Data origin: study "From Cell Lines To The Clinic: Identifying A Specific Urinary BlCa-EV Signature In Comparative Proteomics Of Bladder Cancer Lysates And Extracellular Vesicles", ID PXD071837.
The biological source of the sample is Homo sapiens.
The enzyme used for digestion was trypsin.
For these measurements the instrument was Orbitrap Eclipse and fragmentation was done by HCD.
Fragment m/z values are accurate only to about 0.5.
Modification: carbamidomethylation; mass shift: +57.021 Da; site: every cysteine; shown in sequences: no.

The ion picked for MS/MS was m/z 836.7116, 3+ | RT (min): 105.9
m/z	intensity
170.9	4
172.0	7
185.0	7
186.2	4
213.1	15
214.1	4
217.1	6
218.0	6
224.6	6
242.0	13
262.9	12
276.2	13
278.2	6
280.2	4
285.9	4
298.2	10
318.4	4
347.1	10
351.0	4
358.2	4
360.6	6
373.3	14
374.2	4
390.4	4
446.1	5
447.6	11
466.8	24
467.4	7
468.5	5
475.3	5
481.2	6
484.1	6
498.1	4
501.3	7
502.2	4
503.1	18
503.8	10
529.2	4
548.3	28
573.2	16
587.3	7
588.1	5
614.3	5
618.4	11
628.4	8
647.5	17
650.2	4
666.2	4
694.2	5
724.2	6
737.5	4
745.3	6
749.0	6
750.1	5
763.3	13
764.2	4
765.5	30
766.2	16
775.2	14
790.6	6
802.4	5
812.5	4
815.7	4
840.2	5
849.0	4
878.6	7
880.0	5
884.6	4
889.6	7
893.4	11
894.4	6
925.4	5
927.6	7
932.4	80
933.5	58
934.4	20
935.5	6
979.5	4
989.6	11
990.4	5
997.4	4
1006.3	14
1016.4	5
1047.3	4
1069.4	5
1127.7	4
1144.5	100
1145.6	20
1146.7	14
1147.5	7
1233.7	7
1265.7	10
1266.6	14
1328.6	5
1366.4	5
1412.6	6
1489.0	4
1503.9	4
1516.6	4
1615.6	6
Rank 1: CWGVDFQLGSDVPDPGMVNEGTK (firm, 99%)
PTMs: only the fixed ones
Precursor error: +1.3 ppm
Matched intensity: 47%
Taxon: Homo sapiens
Observed mass: 2507.113 Da
Order taken from the database: C1-W2, G3-V4, G9-D11, P15-M17, N19-K23
Ion assignments:
* 347.1 = b2
* 466.8 = y9 2+
* 503.1 = b4
* 503.8 = b8 2+
* 548.3 = y5
* 573.2 = y11 2+
* 618.4 = b5
* 647.5 = y6
* 765.5 = b6
* 893.4 = b7
* 894.4 = b7 13C
* 932.4 = y9
* 933.5 = y9 13C
* 1006.3 = b8
* 1047.3 = y10
* 1144.5 = y11
* 1145.6 = y11 13C
* 1265.7 = b11
* 1615.6 = y16